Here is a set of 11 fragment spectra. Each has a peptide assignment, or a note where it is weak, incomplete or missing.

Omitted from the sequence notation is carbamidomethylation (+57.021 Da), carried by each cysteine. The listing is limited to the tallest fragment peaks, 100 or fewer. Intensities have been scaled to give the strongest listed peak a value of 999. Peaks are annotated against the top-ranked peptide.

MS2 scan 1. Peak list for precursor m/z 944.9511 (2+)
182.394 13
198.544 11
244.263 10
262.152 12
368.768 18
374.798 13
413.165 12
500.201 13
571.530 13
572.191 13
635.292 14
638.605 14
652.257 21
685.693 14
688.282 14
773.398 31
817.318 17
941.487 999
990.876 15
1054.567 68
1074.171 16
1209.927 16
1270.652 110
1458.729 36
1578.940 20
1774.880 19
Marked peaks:
m/z 262.152: y2 +SR
m/z 773.398: y7
m/z 941.487: y9 +PA
m/z 1054.567: y10 +I
m/z 1270.652: y12 +SE
m/z 1458.729: y14 +ST
m/z 413.165: b4-H2O
m/z 500.201: b5-H2O
m/z 688.282: b7-H2O
m/z 817.318: b8-H2O
Sequences that fit:
1. EEATSTSEIPAPSPMVSR (strong, 90%)

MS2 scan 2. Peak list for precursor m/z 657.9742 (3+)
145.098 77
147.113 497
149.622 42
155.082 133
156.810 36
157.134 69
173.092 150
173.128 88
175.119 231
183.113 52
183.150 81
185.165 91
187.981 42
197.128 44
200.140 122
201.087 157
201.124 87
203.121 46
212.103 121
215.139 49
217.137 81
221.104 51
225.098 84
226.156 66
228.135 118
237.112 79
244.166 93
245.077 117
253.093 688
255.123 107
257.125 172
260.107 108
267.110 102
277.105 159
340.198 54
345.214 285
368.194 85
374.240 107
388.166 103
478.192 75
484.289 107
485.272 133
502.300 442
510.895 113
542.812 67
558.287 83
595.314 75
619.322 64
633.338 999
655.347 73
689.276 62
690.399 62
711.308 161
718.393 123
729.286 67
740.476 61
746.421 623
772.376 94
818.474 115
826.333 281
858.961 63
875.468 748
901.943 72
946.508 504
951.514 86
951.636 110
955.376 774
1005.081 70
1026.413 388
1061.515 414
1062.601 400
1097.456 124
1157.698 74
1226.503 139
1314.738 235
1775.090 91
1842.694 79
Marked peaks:
m/z 147.113: y1 +K
m/z 374.240: y3 +QV
m/z 502.300: y4 +Q
m/z 633.338: y5 +M
m/z 746.421: y6 +L
m/z 875.468: y7 +E
m/z 946.508: y8 +A
m/z 212.103: b2 +NP
m/z 368.194: b4 +GV
m/z 711.308: b8
m/z 826.333: b9 +D
m/z 955.376: b10 +E
m/z 1026.413: b11 +A
m/z 1097.456: b12 +A
m/z 1226.503: b13 +E
m/z 484.289: y4-H2O
m/z 485.272: y4-NH3
m/z 340.198: a4
m/z 155.082: int(PG)
m/z 173.092: int(EA-CO)
m/z 200.140: int(QV-CO)
m/z 201.087: int(EA)
m/z 228.135: int(QV)
m/z 245.077: int(DE)
m/z 257.125: int(QQ)
m/z 260.107: int(MQ)
m/z 388.166: int(MQQ)
Sequences that fit:
1. NPGVGNGDDEAAELMQQVK (strong, 90%)
2. PNGVGNGDDEAAELMQQVK (very weak, 5%)
The peaks leave doubt about the order of one residue pair.

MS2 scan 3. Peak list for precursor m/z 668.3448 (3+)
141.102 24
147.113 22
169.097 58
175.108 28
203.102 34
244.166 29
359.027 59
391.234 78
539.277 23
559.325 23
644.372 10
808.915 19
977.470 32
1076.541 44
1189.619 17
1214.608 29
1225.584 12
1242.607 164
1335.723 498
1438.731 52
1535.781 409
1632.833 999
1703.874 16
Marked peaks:
m/z 147.113: y1 +K
m/z 244.166: y2 +P
m/z 644.372: y6
m/z 1242.607: y12
m/z 1438.731: y14 +PV
m/z 1535.781: y15 +P
m/z 1632.833: y16 +P
m/z 1703.874: y17 +A
m/z 203.102: b2 +TT
m/z 1225.584: y12-NH3
m/z 175.108: a2
m/z 141.102: int(PA-CO)
m/z 169.097: int(PA)
m/z 391.234: int(PPPV)
m/z 559.325: int(PAPPPV)
Sequences that fit:
1. TTPAPPPVPSANDNASNKPK (strong, 90%)

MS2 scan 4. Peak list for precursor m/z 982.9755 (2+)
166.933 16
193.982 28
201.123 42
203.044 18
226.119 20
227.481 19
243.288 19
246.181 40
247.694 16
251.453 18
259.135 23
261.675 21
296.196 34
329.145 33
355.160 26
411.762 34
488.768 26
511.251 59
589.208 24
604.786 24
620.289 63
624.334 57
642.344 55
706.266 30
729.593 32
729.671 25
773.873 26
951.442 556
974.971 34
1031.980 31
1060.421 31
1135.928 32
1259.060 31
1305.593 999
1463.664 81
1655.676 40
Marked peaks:
m/z 246.181: y2 +VK
m/z 620.289: y6
m/z 951.442: y9 +PSF
m/z 1305.593: y12 +PQE
m/z 1463.664: y14 +GT
m/z 201.123: b2 +LS
m/z 296.196: b3-H2O
m/z 642.344: b7-H2O
m/z 226.119: int(PQ)
m/z 355.160: int(PQE)
Sequences that fit:
1. LSLSTGTPQEPSFSGDDVK (strong, 90%)

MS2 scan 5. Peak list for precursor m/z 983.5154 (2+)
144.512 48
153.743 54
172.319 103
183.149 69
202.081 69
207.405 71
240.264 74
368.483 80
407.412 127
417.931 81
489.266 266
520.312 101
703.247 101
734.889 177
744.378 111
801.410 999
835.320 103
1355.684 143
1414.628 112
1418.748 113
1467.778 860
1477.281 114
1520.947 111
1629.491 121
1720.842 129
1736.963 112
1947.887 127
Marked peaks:
m/z 489.266: y5
m/z 801.410: y8 +PQS
m/z 1467.778: y14
m/z 202.081: b2 +SN
Sequences that fit:
1. SNSPLPSIQLQPQSPSASK (weak, 60%)
2. another sequence or form (weak, 40%)

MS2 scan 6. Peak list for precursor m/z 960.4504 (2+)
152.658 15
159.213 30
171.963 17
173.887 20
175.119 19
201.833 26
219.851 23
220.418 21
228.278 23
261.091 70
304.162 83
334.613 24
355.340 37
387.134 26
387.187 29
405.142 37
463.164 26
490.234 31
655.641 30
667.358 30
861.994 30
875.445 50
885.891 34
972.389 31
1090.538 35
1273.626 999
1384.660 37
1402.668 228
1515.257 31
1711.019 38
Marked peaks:
m/z 175.119: y1 +R
m/z 304.162: y2 +E
m/z 875.445: y7
m/z 1273.626: y11
m/z 1402.668: y12 +E
m/z 261.091: b2 +ME
m/z 405.142: b4 +SG
m/z 1384.660: y12-H2O
m/z 387.134: b4-H2O
m/z 387.187: int(ESGI)
Sequences that fit:
1. MESGIEPSVDLETLDER (strong, 90%)

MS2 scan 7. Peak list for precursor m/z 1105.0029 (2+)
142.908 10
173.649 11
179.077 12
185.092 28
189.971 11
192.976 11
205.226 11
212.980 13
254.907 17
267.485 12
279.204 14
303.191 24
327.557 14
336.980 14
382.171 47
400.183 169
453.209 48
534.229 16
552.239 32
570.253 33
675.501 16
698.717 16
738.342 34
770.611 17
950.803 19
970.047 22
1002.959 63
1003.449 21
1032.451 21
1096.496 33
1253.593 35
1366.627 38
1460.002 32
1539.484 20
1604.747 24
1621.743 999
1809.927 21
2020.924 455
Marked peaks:
m/z 453.209: y3 +YDR
m/z 738.342: y6 +GLD
m/z 1096.496: y9 +QTE
m/z 1366.627: y12 +NGV
m/z 1621.743: y15 +PSA
m/z 2020.924: y19
m/z 570.253: b6-H2O
m/z 185.092: int(PS)
m/z 400.183: int(PSSQ)
Sequences that fit:
1. STPSSQPSANGVQTEGLDYDR (strong, 90%)

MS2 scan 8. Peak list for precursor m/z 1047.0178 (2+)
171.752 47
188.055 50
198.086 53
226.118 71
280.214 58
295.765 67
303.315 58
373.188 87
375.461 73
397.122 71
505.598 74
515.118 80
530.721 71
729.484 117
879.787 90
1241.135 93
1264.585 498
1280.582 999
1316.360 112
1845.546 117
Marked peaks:
m/z 1280.582: y12
m/z 373.188: b3 +IMQ
Sequences that fit:
1. IMQLLDVPPGEESGGYM[Oxidation]IK (weak, 55%)
2. another sequence or form (weak, 45%)

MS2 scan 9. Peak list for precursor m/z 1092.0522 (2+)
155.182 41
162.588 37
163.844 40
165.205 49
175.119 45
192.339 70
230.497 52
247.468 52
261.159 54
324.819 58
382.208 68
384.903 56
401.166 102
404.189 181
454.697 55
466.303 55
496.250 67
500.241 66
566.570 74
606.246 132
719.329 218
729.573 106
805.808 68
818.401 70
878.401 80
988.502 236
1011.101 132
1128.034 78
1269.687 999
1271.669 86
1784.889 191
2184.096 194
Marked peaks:
m/z 175.119: y1 +R
m/z 404.189: y3 +ND
m/z 606.246: y5 +SD
m/z 719.329: y6 +L
m/z 818.401: y7 +V
m/z 988.502: y9 +GL
m/z 1269.687: y12 +PLA
m/z 382.208: b5-H2O
m/z 496.250: b7-H2O
m/z 401.166: int(PSTD)
Sequences that fit:
1. GAGTLGGPSTDPLAGLVLSDNDR (strong, 90%)

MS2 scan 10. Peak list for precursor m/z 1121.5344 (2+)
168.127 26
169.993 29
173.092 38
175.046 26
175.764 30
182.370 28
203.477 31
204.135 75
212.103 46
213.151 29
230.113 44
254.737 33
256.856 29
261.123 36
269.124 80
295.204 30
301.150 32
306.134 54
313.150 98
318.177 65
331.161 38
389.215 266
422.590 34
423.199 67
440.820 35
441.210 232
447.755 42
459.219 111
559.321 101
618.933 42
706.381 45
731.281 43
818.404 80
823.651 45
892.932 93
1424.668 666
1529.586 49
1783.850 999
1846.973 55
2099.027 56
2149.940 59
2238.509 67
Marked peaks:
m/z 204.135: y2 +GK
m/z 318.177: y3 +N
m/z 389.215: y4 +A
m/z 559.321: y6 +AV
m/z 1424.668: y14
m/z 1783.850: y17 +PYV
m/z 173.092: b2 +TA
m/z 230.113: b3 +G
m/z 331.161: b4 +T
m/z 459.219: b5 +Q
m/z 818.404: b8 +PYV
m/z 301.150: y3-NH3
m/z 212.103: b3-H2O
m/z 313.150: b4-H2O
m/z 441.210: b5-H2O
m/z 261.123: int(PY)
Sequences that fit:
1. TAGTQPYVGTDTTENFAVANGK (strong, 90%)

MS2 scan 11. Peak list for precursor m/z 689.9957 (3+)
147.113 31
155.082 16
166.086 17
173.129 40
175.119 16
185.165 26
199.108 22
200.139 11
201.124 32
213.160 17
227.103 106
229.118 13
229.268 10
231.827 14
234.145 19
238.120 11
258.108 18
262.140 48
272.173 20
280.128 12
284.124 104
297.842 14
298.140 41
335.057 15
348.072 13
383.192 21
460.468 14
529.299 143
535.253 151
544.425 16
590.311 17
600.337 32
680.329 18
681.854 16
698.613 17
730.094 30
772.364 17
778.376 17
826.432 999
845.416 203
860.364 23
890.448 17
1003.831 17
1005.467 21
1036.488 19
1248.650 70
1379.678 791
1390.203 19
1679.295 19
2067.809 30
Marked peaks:
m/z 147.113: y1 +K
m/z 262.140: y2 +D
m/z 529.299: y5 +PGI
m/z 600.337: y6 +A
m/z 826.432: y8 +PE
m/z 860.364: b8
m/z 280.128: int(PEA-H2O)
m/z 284.124: int(PEG)
m/z 298.140: int(PEA)
m/z 383.192: int(PEGV)
Sequences that fit:
1. SDQEGTELPEGVPEAPGIDK (strong, 90%)

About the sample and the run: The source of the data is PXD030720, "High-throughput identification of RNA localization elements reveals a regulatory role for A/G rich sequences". Organism: Mus musculus. The study identifies RNA sequence elements in mouse 3′ UTRs that direct transcripts to neurites, using a massively parallel reporter assay in neuronal cell lines. Proteins binding the identified localization elements were found by pull-down with desthiobiotinylated RNA probes from lysates of differentiated CAD or N2a cells, followed by LC-MS/MS. Digestion was done with trypsin. Instrument: Q Exactive HF. These are deconvoluted peaks, so an ion of higher charge, the precursor included, can appear at its 1+ m/z.